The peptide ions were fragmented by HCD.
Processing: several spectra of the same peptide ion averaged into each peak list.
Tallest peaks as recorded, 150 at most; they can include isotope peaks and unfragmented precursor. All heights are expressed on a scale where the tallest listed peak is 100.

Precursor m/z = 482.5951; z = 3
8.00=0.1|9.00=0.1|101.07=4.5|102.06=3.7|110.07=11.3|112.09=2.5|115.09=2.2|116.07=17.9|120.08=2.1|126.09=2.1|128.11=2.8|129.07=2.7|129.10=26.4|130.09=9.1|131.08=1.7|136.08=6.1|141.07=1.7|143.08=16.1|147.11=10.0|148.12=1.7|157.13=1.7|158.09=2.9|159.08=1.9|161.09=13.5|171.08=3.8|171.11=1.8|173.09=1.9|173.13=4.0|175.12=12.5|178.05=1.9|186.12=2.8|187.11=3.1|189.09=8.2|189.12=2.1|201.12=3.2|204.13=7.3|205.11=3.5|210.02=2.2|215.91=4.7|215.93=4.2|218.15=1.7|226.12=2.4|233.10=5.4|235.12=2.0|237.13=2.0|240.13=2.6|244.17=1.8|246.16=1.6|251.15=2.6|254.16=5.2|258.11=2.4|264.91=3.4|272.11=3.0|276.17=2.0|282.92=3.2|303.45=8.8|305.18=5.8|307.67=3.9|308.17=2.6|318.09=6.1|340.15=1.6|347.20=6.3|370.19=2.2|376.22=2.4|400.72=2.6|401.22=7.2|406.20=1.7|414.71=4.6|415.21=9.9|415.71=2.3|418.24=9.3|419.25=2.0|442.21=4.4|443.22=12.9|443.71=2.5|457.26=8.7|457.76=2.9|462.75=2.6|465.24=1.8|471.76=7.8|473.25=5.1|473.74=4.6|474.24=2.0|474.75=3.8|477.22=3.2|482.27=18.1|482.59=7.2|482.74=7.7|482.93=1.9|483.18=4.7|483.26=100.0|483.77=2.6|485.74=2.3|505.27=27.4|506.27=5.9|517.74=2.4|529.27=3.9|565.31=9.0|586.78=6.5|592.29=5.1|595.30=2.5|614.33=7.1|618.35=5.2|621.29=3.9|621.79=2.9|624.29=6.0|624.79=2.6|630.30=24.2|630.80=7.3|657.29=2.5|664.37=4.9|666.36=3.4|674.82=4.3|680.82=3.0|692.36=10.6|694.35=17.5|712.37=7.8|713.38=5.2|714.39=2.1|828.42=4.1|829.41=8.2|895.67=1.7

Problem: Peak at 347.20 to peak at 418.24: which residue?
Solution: A gap of 71.04 fits alanine (A), residue mass 71.04.

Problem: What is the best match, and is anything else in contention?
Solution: AGQKKDEALSAATR
Match probability: 99%
Next best: none

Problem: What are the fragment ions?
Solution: a2 = 101.07; E immonium = 102.06; R-NH3 immonium = 112.09; b2 = 129.07; y1-NH3 = 158.09; y1 = 175.12; y2 = 276.17; y3 = 347.20; b7-H2O²⁺ = 370.19; y8-H2O²⁺ = 400.72; y4-NH3 = 401.22; b8-NH3²⁺ = 406.20; b8²⁺ = 414.71; y4 = 418.24; y4 M+1 = 419.25; p³⁺ = 482.59; p³⁺ M+1 = 482.93; y5 = 505.27; y5 M+1 = 506.27; y6 = 618.35; b8 = 828.42

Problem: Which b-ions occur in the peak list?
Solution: b2 and b8.

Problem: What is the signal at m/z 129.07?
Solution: m/z 129.07 is assigned as b2, that is, the first 2 residues (AG), charge 1+.

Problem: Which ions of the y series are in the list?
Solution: y1, y2, y3, y4, y5 and y6.